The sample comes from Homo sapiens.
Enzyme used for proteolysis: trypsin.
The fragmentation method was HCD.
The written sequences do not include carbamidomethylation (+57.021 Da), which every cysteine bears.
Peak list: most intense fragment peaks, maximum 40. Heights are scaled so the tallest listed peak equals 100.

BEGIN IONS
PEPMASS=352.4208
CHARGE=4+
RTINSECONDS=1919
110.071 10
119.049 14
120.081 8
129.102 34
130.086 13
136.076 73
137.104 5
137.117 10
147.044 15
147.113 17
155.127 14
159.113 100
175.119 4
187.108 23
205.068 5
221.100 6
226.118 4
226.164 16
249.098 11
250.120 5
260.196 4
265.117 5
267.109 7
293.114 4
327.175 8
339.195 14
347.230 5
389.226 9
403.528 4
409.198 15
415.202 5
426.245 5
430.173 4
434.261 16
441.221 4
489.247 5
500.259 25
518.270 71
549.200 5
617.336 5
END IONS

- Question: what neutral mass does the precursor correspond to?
  Taking the proton mass 1.00728 off the m/z and then multiplying by 4 gives 1405.654 Da.

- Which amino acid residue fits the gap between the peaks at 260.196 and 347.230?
  Peak-to-peak difference 87.034; matches serine (S), residue mass 87.032.

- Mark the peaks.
  147.11 (y1 +K), 260.20 (y2 +L), 347.23 (y3 +S), 434.26 (y4 +S), 339.20 (y6^2 +DK), 489.25 (y9^2 +AND), 415.20 (y11^3 +EH), 293.11 (b2 +YE), 430.17 (b3 +H), 129.10 (y1-H2O), 130.09 (y1-NH3), 265.12 (a2), 110.07 (imm. H), 136.08 (imm. Y)

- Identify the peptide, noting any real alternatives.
  YEHANDDKSSLK
Confidence: 99%